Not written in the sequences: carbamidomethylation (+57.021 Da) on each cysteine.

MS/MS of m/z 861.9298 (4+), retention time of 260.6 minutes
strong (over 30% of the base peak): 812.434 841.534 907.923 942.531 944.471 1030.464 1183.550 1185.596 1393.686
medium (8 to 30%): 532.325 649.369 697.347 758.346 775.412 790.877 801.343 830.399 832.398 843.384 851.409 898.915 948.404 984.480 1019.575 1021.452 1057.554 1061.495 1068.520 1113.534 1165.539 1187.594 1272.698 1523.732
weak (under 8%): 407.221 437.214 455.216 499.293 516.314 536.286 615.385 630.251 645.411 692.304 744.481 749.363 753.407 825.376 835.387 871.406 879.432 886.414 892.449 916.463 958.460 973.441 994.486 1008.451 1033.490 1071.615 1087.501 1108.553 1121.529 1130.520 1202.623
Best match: EEAYHAGLIHTQFTTDMNISNETPVIPIFR
Match confidence: 99%
Formula: C154H234N40O48S; Share of listed intensity explained: 37%; Backbone bonds with an ion: 15 of 29; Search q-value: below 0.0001; Stretches of unproven order: E1-H5, A6-L8, T11-F13, T14-D16, E22-T23, P27-R30
Annotated peaks:
532.325: y4
630.251: b5
645.411: y5
744.481: y6
749.363: b13++
790.877: b14-H2O++
841.534: y7
871.406: b8
898.915: b16-H2O++
907.923: b16++
973.441: b17++
984.480: b9
1021.452: b18-H2O++
1030.464: b18++
1071.615: y9
1121.529: b10
1130.520: b20++
1272.698: y11

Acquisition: The study covers Homo sapiens and Toxoplasma gondii RH. Sample details: strain: RH AP2XII-1 mAID / AP2XI-2 mAID; material: infected human foreskin fibroblast cells; genotype: AP2XII-1 and AP2XI-2 conditional double knockdown (auxin-inducible degron); treatment: indole-3-acetic acid (AP2 depletion); time: 48 h; medium: DMEM with 10% fetal bovine serum. The digestion used trypsin. Mass spectrometer used: Q Exactive HF.